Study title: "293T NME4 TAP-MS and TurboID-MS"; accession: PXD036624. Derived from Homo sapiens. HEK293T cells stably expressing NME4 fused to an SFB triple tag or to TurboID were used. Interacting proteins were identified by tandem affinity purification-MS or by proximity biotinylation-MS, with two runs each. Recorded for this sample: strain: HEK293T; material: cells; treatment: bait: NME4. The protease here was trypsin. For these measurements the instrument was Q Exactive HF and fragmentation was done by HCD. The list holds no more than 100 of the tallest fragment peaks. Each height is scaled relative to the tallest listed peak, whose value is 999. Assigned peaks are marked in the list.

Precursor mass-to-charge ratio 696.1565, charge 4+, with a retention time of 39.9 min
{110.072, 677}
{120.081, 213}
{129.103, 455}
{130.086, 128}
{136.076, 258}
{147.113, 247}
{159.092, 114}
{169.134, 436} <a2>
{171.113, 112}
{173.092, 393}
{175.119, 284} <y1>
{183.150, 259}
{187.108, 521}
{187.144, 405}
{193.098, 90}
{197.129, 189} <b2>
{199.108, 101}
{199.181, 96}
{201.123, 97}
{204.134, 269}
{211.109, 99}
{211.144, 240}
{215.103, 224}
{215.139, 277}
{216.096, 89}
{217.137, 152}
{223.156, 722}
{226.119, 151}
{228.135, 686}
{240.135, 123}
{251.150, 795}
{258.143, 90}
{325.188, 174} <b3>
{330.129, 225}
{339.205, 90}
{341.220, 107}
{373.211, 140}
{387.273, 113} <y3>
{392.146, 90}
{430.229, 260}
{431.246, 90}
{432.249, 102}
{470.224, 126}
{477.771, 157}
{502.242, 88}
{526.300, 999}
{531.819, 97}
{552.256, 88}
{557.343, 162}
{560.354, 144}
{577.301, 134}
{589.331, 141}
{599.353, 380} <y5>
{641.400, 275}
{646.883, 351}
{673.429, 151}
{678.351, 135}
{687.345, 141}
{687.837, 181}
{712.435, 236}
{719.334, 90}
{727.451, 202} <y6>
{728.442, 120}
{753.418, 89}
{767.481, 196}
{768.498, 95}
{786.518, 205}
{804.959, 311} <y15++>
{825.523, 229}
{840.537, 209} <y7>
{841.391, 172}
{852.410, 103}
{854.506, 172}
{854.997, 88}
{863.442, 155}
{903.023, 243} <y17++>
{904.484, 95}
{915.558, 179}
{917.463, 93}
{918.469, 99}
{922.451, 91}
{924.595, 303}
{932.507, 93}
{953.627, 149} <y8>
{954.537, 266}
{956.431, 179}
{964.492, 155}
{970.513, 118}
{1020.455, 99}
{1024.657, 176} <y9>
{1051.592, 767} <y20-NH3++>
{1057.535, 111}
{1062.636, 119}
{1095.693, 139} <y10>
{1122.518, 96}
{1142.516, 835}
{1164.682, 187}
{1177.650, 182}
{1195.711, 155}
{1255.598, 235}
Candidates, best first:
* VPQIKPVSQPVGAEQQAALLKPDLVR - 0.99
Modifications: none
Formula: C125H213N35O36
Monoisotopic mass: 2780.5912 Da
Matched intensity: 17%
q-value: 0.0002
From protein: Serine/threonine-protein kinase WNK3 (WNK3, Q9BYP7)
Position in protein: 675-700
Organism: Homo sapiens
Precursor neutral mass: 2780.597 Da
Order not shown by the fragments: V1-P2, I4-Q9, P10-V11, G12-Q16, P22-D23, L24-V25
Further peaks fit a co-eluting peptide: HLWDYTFGPEK/2 at m/z 696.83, with 147.113 [y1], 251.150 [b2], 373.211 [y3], 430.229 [y4], 552.256 [b4], 577.301 [y5], 678.351 [y6], 1020.455 [b8], 1142.516 [y9], 1255.598 [y10]